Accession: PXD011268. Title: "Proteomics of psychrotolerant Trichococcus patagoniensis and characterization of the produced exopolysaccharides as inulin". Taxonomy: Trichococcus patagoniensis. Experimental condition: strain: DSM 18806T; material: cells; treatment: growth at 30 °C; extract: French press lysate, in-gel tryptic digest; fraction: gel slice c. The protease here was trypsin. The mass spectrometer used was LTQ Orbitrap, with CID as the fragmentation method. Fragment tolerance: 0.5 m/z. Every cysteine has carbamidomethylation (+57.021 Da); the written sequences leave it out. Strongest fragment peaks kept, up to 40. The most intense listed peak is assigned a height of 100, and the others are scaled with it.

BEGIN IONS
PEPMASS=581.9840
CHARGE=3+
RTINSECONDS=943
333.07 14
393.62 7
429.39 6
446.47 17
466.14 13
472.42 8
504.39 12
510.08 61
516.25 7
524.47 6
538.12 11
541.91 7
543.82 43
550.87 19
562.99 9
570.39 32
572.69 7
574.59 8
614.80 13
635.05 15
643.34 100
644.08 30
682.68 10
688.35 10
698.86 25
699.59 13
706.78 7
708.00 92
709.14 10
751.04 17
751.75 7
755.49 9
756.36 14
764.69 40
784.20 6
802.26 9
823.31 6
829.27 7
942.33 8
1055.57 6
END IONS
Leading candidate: DTIEGKGKLNNQITGR (confidence 99%)
Monoisotopic mass: 1742.9275 Da; Share of listed intensity explained: 68%; Bonds covered: 10 of 15; Source protein: Phosphoribosylaminoimidazole-succinocarboxamide synthase (purC, A0A2T5IIL1); Position in protein: 41-56; Organism: Trichococcus patagoniensis
Fragment annotation: 643.34 is y12^2+ | 708.00 is y13^2+ | 510.08 is y14^3+ | 543.82 is y15^3+ | 764.69 is y14^2+ | 644.08 is b6 | 698.86 is y13-H2O^2+ | 550.87 is y10^2+ | 333.07 is y3 | 614.80 is y11^2+ | 688.35 is y6 | 802.26 is y7 | 755.49 is y14-H2O^2+ | 942.33 is b9 | 829.27 is b8 | 516.25 is b5 | 706.78 is b13^2+ | 541.91 is y10-H2O^2+ | 784.20 is y7-H2O